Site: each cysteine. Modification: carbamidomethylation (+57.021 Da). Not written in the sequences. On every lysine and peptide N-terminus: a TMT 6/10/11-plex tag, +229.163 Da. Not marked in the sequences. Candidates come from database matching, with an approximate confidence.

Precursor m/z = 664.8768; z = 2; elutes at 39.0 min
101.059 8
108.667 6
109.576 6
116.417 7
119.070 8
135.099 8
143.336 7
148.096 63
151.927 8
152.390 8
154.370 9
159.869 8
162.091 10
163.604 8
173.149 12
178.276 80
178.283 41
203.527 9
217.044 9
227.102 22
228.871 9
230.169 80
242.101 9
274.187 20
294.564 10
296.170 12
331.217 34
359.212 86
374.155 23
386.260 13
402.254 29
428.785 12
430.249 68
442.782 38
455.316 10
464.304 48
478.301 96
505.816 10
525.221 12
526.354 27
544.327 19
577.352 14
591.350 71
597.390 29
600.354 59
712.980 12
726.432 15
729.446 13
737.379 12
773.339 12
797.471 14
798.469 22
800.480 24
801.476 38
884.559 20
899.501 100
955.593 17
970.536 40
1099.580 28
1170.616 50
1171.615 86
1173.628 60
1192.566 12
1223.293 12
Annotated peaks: intact tag 230.169 | a1 331.217 | b1 359.212 | y3 374.155 | a2 402.254 | b2 430.249 | b4++ 442.782 | b5++ 478.301 | int APK 526.354 | b7++ 591.350 | int APKA 597.390 | b4 884.559 | y6 899.501 | b5 955.593 | y7 970.536
Assignment: EAPKAPEE 0.90
Elemental formula: C53[13C]8H99N11[15N]2O19; Theoretical neutral mass: 1327.7389 Da; Share of listed intensity explained: 43%; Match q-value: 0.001; Precursor neutral mass: 1327.739 Da; Cleavage: one end was not made by the enzyme

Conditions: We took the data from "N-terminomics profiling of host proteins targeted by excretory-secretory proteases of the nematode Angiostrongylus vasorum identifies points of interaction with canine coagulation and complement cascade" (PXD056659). Species in the dataset: Canis lupus familiaris and Angiostrongylus vasorum. The sample: material: serum; health: healthy; tmt channels: Angiostrongylus vasorum ESP-treated and PBS control, 5 dogs each; extract: post-polymer N-terminal peptides (TAILS). The digestion used trypsin. The instrument was Orbitrap Fusion Lumos, and the fragmentation method was HCD.